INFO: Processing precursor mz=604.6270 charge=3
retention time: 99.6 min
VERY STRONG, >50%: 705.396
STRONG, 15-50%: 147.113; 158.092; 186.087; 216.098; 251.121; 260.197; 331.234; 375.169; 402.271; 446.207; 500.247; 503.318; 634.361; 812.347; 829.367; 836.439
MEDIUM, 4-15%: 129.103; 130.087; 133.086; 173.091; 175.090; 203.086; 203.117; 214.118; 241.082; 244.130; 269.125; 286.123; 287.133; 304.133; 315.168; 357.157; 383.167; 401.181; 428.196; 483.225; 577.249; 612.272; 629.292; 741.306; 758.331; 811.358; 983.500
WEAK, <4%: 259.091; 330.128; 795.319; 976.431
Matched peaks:
- y1 +K, 147.11
- y2 +I, 260.20
- y3 +A, 331.23
- y4 +A, 402.27
- y5 +T, 503.32
- y6 +M, 634.36
- y7 +A, 705.40
- y8 +M, 836.44
- y9 +F, 983.50
- b2 +NA, 186.09
- b3 +T, 287.13
- b4 +N, 401.18
- b5 +V, 500.25
- b6 +E, 629.29
- b7 +E, 758.33
- b8 +A, 829.37
- b9 +F, 976.43
- y1-18, 129.10
- y1-17, 130.09
- b3-18, 269.13
- b4-18, 383.17
- b5-17, 483.23
- b7-17, 741.31
- b8-18, 811.36
- b8-17, 812.35
- a2, 158.09
- int(AT), 173.09
- int(MA-28), 175.09
- int(MA), 203.09
- int(NV), 214.12
- int(TN), 216.10
- int(EE-18), 241.08
- int(TAA), 244.13
- int(EE), 259.09
- int(AMT-18), 286.12
- int(AMT), 304.13
- int(TNV), 315.17
- int(EEA), 330.13
- int(AMTA), 375.17
Assignment: NATNVEEAFMAMTAAIK, 0.99
Modifications: none
Theoretical neutral mass: 1810.8594 Da
Precursor mass error: -0.1 ppm
Cleavages seen: 15 of 16
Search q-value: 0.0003
Stretches of unproven order: N1-A2

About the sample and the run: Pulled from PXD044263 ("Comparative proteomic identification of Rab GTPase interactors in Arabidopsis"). Sampled organism(s): Arabidopsis thaliana. Conditions of this sample: strain: Col-0; material: roots; treatment: naphthyl acetic acid; dose: 5 µM; time: 3 days after treatment (17 days growth); medium: 0.3x Murashige and Skoog, 1% sucrose, liquid; extract: anti-GFP co-immunoprecipitation of crosslinked microsomes. The peptides result from digestion with trypsin. Note that the instrument was Q Exactive.